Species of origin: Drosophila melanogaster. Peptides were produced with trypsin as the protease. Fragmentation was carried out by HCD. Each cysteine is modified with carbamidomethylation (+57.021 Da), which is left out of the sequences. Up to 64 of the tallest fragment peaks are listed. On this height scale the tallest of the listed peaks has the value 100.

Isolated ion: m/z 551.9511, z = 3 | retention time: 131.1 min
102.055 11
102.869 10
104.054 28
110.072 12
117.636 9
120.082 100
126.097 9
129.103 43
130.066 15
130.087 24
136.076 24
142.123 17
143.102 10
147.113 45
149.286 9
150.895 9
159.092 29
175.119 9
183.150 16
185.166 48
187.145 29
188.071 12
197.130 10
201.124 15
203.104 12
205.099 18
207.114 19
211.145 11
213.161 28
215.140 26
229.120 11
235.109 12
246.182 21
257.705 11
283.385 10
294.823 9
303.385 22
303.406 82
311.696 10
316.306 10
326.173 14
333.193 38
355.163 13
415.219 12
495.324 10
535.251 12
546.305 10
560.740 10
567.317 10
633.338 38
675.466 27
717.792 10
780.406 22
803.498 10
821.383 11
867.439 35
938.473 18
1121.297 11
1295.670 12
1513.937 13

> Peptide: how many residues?
15 amino acid residues.

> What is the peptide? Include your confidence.
#1 VIDGVTMASFSNVWK: almost certain

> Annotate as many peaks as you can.
120.08 immonium F, 185.17 a2+, 147.11 y1+, 129.10 y1-H2O+, 633.34 y5+, 333.19 y2+, 867.44 y7+, 159.09 immonium W, 104.05 immonium M, 213.16 b2+, 130.09 y1-NH3+, 780.41 y6+, 207.11 int(SF-CO), 938.47 y8+, 201.12 int(VT), 235.11 int(SF), 229.12 int(ID), 567.32 b6-H2O+, 546.31 y4+

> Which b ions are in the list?
b2.

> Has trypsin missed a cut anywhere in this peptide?
No.